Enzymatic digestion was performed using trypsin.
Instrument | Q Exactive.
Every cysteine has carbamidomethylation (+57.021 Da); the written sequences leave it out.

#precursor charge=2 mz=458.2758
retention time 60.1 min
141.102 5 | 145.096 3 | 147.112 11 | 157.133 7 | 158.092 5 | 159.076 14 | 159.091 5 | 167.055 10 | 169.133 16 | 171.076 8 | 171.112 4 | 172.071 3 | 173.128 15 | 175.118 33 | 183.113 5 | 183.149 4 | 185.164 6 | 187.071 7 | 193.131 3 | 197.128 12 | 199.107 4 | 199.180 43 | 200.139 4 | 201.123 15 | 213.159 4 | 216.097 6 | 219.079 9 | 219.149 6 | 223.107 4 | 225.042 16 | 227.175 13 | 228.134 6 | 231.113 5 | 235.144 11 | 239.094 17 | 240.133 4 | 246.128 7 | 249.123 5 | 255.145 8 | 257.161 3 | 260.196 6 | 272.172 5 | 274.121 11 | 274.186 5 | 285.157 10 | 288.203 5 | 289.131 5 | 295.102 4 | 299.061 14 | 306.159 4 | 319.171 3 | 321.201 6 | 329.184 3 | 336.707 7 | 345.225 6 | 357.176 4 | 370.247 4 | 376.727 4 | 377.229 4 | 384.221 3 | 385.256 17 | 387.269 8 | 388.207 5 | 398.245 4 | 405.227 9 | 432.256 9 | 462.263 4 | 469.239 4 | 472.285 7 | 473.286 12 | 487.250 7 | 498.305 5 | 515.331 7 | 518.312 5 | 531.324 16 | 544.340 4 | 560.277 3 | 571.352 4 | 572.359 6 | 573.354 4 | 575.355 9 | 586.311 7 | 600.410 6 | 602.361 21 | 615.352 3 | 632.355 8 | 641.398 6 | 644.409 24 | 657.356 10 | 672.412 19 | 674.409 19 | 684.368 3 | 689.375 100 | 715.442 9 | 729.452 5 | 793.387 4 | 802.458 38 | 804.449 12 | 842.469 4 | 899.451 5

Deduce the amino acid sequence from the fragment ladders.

Since the precursor at m/z 458.2758 has charge 2+, its neutral mass is 914.537 Da.

y ions in order from the C-terminus, measured from water plus a proton (19.018):
y1 175.118: +156.100 = R
y2 306.159: +131.041 = M
y3 405.227: +99.068 = V
y4 518.312: +113.085 = L/I
y5 632.355: +114.043 = N
y6 689.375: +57.020 = G
y7 802.458: +113.083 = L/I
Intact peptide (MH+) less the final y ion: 113.09 = L/I

matched_peptide = ILGNIVMR; calculated_mass = 914.537 Da. The masses do not tell L from I, so that choice is not read from the ladders.

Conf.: very strong, 99%
Fragment assignments: y1-17 158.09, y1 175.12, a2 199.18, b2 227.18, int. LGN 285.16, y2-17 289.13, y2 306.16, int. GNIV 384.22, y3 405.23, y4 518.31, y5 632.36, y6 689.38, y7 802.46